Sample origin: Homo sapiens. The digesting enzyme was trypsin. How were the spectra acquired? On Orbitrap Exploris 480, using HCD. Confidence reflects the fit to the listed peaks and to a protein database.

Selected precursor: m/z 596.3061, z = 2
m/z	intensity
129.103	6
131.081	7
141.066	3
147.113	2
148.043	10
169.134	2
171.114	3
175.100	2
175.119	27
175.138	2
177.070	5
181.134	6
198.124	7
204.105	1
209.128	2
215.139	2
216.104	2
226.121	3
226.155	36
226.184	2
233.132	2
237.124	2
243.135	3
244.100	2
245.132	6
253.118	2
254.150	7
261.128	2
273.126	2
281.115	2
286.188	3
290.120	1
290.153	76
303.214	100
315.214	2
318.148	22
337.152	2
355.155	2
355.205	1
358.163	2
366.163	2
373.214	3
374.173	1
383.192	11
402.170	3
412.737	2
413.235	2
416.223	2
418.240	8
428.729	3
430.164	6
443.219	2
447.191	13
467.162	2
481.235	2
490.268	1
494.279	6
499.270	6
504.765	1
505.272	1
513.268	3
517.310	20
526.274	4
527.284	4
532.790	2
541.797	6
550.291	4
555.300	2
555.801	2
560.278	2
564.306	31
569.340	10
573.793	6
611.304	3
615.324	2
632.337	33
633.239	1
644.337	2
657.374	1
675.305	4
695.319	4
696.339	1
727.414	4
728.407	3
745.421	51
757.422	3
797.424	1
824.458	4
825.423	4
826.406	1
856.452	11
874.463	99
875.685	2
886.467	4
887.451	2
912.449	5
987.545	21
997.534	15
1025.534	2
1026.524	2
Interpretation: [Carbamidomethyl]-M[Oxidation]LELDVDKR (prob. 0.90)
Modifications: carbamidomethylation on the N-terminus and oxidation on M1
Formula: C49H86N14O18S
Mass error: +0.9 ppm
Protein match: Mitogen-activated protein kinase 13 (MAPK13, O15264)
Residues: 288-296
Stretches of unproven order: none
Assigned peaks: 175.119 is y_1 | 177.070 is a_1 | 215.139 is int(LE-CO) | 243.135 is int(LE) | 254.150 is b_2-CH4SO | 286.188 is y_2-NH3 | 290.153 is a_2 | 303.214 is y_2 | 318.148 is b_2 | 358.163 is int(ELD) | 373.214 is y_6++ | 383.192 is b_3-CH4SO | 418.240 is y_3 | 428.729 is y_7-H2O++ | 447.191 is b_3 | 494.279 is y_8++ | 517.310 is y_4 | 560.278 is b_4 | 564.306 is precursor-CH4SO++ | 611.304 is b_5-CH4SO | 632.337 is y_5 | 675.305 is b_5 | 727.414 is y_6-H2O | 745.421 is y_6 | 856.452 is y_7-H2O | 874.463 is y_7 | 987.545 is y_8